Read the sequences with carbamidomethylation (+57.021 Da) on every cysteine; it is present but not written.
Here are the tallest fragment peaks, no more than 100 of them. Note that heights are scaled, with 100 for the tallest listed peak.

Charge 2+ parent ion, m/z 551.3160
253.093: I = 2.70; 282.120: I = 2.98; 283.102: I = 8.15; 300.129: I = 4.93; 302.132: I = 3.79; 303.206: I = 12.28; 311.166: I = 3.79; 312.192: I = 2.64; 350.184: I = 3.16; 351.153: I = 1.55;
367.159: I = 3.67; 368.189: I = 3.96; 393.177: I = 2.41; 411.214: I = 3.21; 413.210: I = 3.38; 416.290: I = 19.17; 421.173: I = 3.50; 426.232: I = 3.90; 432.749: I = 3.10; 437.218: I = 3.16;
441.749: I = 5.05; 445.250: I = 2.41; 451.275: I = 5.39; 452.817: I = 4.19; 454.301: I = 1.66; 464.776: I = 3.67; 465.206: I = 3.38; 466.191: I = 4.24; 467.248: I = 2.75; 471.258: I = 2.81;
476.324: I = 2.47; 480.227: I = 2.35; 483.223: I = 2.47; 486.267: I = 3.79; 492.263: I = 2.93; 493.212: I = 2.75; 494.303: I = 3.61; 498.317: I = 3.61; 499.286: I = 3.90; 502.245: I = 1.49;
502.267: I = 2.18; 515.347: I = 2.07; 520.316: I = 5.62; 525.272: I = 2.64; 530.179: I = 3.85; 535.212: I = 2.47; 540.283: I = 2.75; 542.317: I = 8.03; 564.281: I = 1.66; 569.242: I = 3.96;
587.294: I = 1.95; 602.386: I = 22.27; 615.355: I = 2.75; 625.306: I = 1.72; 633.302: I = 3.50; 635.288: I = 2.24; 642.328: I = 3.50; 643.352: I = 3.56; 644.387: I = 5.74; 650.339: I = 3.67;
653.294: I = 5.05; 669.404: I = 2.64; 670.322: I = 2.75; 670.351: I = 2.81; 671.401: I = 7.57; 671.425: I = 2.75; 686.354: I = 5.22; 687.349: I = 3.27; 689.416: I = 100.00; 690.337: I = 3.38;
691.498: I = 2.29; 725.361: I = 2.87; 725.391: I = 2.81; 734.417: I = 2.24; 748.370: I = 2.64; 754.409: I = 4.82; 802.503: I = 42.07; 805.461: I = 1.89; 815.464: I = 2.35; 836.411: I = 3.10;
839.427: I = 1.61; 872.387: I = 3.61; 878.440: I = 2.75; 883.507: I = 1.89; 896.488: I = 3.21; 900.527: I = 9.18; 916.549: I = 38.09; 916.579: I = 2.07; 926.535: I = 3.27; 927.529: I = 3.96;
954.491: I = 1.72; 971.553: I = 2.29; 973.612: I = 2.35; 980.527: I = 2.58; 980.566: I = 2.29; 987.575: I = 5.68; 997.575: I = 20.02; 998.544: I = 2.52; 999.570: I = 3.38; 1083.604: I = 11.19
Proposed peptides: {"NANLSSVIGVK": "confident"}
Modifications: none
Formula: C47H84N14O16
Theoretical neutral mass: 1100.6190 Da
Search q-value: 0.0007
Observed mass: 1100.617 Da
Residues whose order the peaks leave open: G9-K11
Peak labels: 282.12 b3-H2O+, 283.10 b3-NH3+, 300.13 b3+, 303.21 y3+, 413.21 b4+, 416.29 y4+, 483.22 b5-NH3+, 494.30 y10++, 515.35 y5+, 542.32 parent-H2O++, 602.39 y6+, 671.40 y7-H2O+, 686.35 b7+, 689.42 y7+, 802.50 y8+, 839.43 b9-NH3+, 916.55 y9+, 987.58 y10+

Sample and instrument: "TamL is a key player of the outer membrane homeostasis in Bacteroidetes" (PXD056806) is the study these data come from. Source species: Flavobacterium johnsoniae. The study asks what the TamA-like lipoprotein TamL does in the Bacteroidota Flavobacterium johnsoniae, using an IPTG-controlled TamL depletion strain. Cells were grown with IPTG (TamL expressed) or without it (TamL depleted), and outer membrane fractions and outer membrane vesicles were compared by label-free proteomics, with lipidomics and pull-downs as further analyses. Sample details: medium: CYE medium. Proteins were proteolysed with trypsin. Which instrument? timsTOF Pro.